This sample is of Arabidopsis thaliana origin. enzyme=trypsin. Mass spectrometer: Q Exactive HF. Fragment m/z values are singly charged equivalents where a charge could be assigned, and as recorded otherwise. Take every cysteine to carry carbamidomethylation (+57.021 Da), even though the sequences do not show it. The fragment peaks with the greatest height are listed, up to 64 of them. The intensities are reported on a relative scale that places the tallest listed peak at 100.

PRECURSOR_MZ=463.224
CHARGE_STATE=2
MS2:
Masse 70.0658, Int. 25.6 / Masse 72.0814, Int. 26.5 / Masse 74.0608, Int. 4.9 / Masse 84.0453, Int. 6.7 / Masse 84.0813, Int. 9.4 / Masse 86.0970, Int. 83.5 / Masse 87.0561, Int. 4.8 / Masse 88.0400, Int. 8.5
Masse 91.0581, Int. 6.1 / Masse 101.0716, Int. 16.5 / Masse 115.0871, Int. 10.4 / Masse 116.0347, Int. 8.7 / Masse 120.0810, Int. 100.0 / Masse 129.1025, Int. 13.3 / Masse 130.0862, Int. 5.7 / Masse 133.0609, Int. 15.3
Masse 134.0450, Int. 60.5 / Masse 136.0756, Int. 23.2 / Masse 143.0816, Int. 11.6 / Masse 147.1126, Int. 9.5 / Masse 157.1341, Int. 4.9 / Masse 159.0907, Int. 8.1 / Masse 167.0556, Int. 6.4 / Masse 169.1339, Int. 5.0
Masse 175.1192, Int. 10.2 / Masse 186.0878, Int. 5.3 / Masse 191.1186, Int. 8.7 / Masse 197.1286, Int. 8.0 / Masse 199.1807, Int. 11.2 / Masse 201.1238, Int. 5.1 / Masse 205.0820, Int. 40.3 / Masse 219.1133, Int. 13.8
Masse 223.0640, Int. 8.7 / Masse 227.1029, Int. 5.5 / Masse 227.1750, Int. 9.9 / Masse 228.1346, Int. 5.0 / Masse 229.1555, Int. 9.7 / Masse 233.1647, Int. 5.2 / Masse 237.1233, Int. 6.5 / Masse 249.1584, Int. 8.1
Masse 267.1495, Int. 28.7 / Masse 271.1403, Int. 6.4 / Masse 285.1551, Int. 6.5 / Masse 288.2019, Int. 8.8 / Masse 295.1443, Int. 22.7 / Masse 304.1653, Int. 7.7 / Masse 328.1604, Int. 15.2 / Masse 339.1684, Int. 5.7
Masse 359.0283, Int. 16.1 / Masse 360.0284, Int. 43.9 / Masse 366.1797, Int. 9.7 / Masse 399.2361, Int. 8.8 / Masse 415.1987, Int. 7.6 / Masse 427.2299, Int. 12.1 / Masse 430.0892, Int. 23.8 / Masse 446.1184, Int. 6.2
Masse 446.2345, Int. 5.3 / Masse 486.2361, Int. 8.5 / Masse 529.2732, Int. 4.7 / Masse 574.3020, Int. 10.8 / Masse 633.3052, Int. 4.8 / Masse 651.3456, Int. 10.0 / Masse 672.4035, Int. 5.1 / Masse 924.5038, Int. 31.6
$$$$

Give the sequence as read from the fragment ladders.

The precursor's neutral mass is 924.433 Da, given m/z 463.224 and charge 2+.

Reading the b ions from the N-terminus, with a proton (1.007) as the start:
b2 143.0816: +142.0743 = a gap consistent with A + A
b3 271.1403: +128.0587 = Q
b4 328.1604: +57.0201 = G
b5 427.2299: +99.0695 = V
b6 574.3020: +147.0721 = F
Delta (MH+ - H2O - last b): 333.13 = maybe F + W, or M(+15.99) + W; order not shown

These singly charged ions give only part of the sequence: <gap 142.0743>QGVF<gap 333.13>.

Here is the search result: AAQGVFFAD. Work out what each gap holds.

AA weighs 142.074, for the gap of 142.0743.
FAD weighs 333.132, for the gap of 333.13.
The whole peptide comes to 924.434 Da, against 924.433 measured.

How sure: confident
Assigned peaks: y1+ at 134.0450; y2+ at 205.0820; b2+ at 143.0816; b3+ at 271.1403; b4+ at 328.1604; b5+ at 427.2299; b6+ at 574.3020; y1-H2O+ at 116.0347; a2+ at 115.0871; a5+ at 399.2361; int. QGV at 285.1551; int. GVF at 304.1653; int. FFA at 366.1797; immonium V at 72.0814; immonium Q-NH3 at 84.0453; immonium D at 88.0400; immonium Q at 101.0716; immonium F at 120.0810